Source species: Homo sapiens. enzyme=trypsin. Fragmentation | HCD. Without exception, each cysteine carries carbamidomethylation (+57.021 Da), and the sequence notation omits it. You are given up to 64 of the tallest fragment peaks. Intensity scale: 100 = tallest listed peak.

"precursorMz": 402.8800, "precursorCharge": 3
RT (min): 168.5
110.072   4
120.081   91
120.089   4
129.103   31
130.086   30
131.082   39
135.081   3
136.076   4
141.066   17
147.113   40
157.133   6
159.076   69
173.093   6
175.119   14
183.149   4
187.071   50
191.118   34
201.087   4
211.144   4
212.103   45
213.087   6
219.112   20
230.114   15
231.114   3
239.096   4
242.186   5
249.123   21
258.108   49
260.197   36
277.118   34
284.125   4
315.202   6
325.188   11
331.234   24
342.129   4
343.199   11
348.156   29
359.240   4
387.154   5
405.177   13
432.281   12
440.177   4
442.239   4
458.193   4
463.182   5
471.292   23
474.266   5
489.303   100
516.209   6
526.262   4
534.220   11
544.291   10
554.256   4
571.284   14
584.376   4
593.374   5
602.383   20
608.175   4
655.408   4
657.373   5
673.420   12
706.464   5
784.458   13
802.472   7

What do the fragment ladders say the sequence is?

The uncharged mass of the precursor at m/z 402.8800 (3+) is 1205.618 Da.

The y ladder begins at 19.018 (water plus a proton) and is read from the C-terminus:
y1 147.113: +128.095 = K
y2 260.197: +113.084 = L/I
y3 331.234: +71.037 = A
y4 432.281: +101.047 = T
y5 489.303: +57.022 = G
y6 602.383: +113.080 = L/I
y7 673.420: +71.037 = A
y8 802.472: +129.052 = E
Mass difference, last y ion to MH+: 404.15 = a gap (residues unknown)

b series, read from the N-terminus, starting from a proton (1.007):
b ion 187.071: +186.064 = perhaps W, or A + D, or E + G (order unknown)
b ion 258.108: +71.037 = A
b ion 405.177: +147.069 = F
b ion 534.220: +129.043 = E

Combined: [186.064 Da]AFEALGTALK. These steps give only the mass of each gap. Read L as L or I.

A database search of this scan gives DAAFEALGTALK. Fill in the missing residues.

DA accounts for the 186.064 gap (calc. 186.064).
Its calculated mass is 1205.629 Da, and the precursor gives 1205.618.

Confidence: good, 90%
Assignments:
147.113  y1
260.197  y2
331.234  y3
432.281  y4
489.303  y5
602.383  y6
673.420  y7
802.472  y8
187.071  b2
258.108  b3
405.177  b4
534.220  b5
129.103  y1-H2O
130.086  y1-NH3
242.186  y2-H2O
471.292  y5-H2O
584.376  y6-H2O
655.408  y7-H2O
784.458  y8-H2O
516.209  b5-H2O
159.076  a2
230.114  a3
173.093  internal TA
191.118  internal AF-CO
201.087  internal EA
219.112  internal AF
249.123  internal FE-CO
277.118  internal FE
343.199  internal ALGT
348.156  internal AFE
120.081  imm F